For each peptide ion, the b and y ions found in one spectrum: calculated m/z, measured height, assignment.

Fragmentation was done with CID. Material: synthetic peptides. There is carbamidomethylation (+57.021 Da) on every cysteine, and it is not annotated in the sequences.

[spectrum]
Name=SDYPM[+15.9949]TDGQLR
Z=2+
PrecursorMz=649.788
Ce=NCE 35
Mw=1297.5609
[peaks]
288.203[2%] y2 | 366.130[4%] b3 | 463.182[1%] b4 | 467.227[100%] y8²⁺ | 473.283[6%] y4
548.758[46%] y9²⁺ | 588.310[3%] y5 | 610.218[2%] b5 | 689.358[7%] y6 | 711.265[1%] b6
826.292[3%] b7 | 836.393[3%] y7 | 933.446[24%] y8 | 1011.372[1%] b9 | 1124.456[2%] b10

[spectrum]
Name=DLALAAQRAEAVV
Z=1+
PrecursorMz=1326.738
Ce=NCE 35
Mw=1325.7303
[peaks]
644.373[1%] y6 | 839.473[7%] b8 | 843.468[2%] y8 | 910.510[3%] b9 | 914.505[2%] y9
1027.589[2%] y10 | 1039.553[24%] b10 | 1098.627[4%] y11 | 1110.590[6%] b11 | 1209.659[16%] b12
1211.711[100%] y12

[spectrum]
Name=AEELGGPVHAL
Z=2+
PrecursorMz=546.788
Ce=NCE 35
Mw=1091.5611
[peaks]
201.087[24%] b2 | 203.139[2%] y2 | 325.685[3%] y7²⁺ | 330.130[32%] b3 | 340.198[17%] y3
382.227[2%] y8²⁺ | 439.266[2%] y4 | 443.214[41%] b4 | 445.722[2%] b9²⁺ | 446.748[15%] y9²⁺
481.241[17%] b10²⁺ | 500.235[23%] b5 | 511.269[3%] y10²⁺ | 536.319[28%] y5 | 557.257[7%] b6
593.341[42%] y6 | 650.362[100%] y7 | 753.378[10%] b8 | 763.446[32%] y8 | 890.437[5%] b9
892.489[24%] y9 | 961.474[3%] b10

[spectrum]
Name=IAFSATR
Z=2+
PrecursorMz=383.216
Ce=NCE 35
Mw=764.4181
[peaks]
185.128[37%] b2 | 276.167[3%] y2 | 291.156[11%] y5²⁺ | 332.197[6%] b3 | 347.204[7%] y3
419.229[3%] b4 | 434.236[17%] y4 | 490.266[1%] b5 | 581.304[100%] y5 | 652.341[10%] y6

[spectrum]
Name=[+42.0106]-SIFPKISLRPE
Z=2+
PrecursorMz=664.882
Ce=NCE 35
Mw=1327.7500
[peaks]
243.134[5%] b2 | 245.113[5%] y2 | 357.711[2%] y6²⁺ | 390.202[4%] b3 | 401.214[4%] y3
421.758[12%] y7²⁺ | 470.285[55%] y8²⁺ | 514.298[6%] y4 | 542.829[15%] b9²⁺ | 543.819[32%] y9²⁺
591.356[2%] b10²⁺ | 600.361[7%] y10²⁺ | 601.330[41%] y5 | 714.414[49%] y6 | 728.434[7%] b6
842.509[14%] y7 | 939.562[100%] y8 | 1084.651[5%] b9 | 1086.631[6%] y9